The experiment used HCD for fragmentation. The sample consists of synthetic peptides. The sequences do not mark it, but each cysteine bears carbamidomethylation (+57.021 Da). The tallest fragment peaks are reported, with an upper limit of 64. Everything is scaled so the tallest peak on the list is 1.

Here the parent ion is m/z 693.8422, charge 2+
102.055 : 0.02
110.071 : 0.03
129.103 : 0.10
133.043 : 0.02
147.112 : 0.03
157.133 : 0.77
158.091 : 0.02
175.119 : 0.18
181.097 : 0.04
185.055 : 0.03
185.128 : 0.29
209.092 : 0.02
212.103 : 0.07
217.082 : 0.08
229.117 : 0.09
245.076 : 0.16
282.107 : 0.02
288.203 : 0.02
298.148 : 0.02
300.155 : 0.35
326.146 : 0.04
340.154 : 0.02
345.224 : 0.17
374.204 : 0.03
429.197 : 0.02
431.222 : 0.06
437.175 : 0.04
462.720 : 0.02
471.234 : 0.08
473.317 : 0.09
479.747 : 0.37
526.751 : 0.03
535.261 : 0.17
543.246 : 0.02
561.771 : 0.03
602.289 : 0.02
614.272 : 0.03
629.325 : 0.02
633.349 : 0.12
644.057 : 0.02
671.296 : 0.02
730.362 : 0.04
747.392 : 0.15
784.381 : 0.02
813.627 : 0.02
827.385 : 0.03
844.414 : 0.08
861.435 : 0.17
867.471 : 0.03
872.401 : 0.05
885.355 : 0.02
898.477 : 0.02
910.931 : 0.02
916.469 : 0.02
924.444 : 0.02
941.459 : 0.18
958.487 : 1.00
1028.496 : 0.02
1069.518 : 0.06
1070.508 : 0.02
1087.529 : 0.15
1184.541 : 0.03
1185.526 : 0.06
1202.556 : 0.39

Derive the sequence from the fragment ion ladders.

Precursor at m/z 693.8422 and 2+, hence neutral mass 1385.670 Da.

Take water plus a proton (19.018) as the start and read the y series from the C-terminus:
y1 175.119: +156.101 = R
y2 288.203: +113.084 = L/I
y3 345.224: +57.021 = G
y4 473.317: +128.093 = K
y5 633.349: +160.032 = C(+57.02)
y6 747.392: +114.043 = N
y7 861.435: +114.043 = N
y8 958.487: +97.052 = P
y9 1087.529: +129.042 = E
y10 1202.556: +115.027 = D
The last y ion falls 184.12 short of MH+, which corresponds to perhaps A + L/I (order unknown)

Series: b; read from: N-terminus; start: a proton (1.007):
b2 185.128: +184.121 = perhaps A + L/I (order unknown)
b3 300.155: +115.027 = D
b4 429.197: +129.042 = E

Combined: [gap 184.121]DEPNNCKGLR. These steps give only the mass of each gap. I and L are not distinguished.

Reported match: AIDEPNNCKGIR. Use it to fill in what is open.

AI accounts for the 184.121 gap (calc. 184.121).
Calculated mass 1385.672 Da; observed 1385.670 Da.

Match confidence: confident
Labelled peaks:
  175.119 y1 +R
  288.203 y2 +I
  345.224 y3 +G
  473.317 y4 +K
  633.349 y5 +C
  747.392 y6 +N
  374.204 y6(2+)
  861.435 y7 +N
  431.222 y7(2+)
  958.487 y8 +P
  479.747 y8(2+)
  1087.529 y9 +E
  1202.556 y10 +D
  185.128 b2 +AI
  300.155 b3 +D
  429.197 b4 +E
  158.091 y1-17
  730.362 y6-17
  844.414 y7-17
  941.459 y8-17
  471.234 y8-17(2+)
  1069.518 y9-18
  1070.508 y9-17
  535.261 y9-18(2+)
  1184.541 y10-18
  1185.526 y10-17
  157.133 a2
  212.103 PN internal
  217.082 DE-28 internal
  229.117 ID internal
  245.076 DE internal
  326.146 PNN internal
  614.272 PNNCK internal
  671.296 PNNCKG internal
  102.055 immonium E
  133.043 immonium C(cam)